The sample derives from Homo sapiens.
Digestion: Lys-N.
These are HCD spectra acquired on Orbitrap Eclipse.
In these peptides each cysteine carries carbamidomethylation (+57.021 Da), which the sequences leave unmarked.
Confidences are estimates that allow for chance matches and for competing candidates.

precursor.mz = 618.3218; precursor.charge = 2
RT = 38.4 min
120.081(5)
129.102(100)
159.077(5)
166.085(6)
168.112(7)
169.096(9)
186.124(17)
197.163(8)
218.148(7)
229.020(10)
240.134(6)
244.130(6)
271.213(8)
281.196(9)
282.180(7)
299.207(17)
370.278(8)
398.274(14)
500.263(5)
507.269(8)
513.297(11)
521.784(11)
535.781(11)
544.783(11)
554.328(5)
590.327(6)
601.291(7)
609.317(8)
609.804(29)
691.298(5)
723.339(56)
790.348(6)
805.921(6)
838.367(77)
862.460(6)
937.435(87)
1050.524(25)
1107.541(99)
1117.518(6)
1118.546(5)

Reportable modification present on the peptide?
Nope.

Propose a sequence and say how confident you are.
KGIVDSERNAF
Estimated confidence: 0.99

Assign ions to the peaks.
166.085: y1 +F; 507.269: y4 +RNA; 723.339: y6 +SE; 838.367: y7 +D; 937.435: y8 +V; 1050.524: y9 +I; 1107.541: y10 +G; 186.124: b2 +KG; 299.207: b3 +I; 398.274: b4 +V; 513.297: b5 +D; 500.263: b9²⁺; 535.781: b10²⁺ +A; 168.112: b2-H2O; 169.096: b2-NH3; 281.196: b3-H2O; 282.180: b3-NH3; 271.213: a3; 370.278: a4; 609.317: p-H2O²⁺; 609.804: p-NH3²⁺; 120.081: imm(F)

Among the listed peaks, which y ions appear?
y1, y4, y6, y7, y8, y9 and y10.

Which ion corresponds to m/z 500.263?
m/z 500.263 is assigned as b9²⁺, that is, the first 9 residues (KGIVDSERN), charge 2+.

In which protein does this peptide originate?
Reticulon-3 (RTN3, O95197), residues 664 to 674.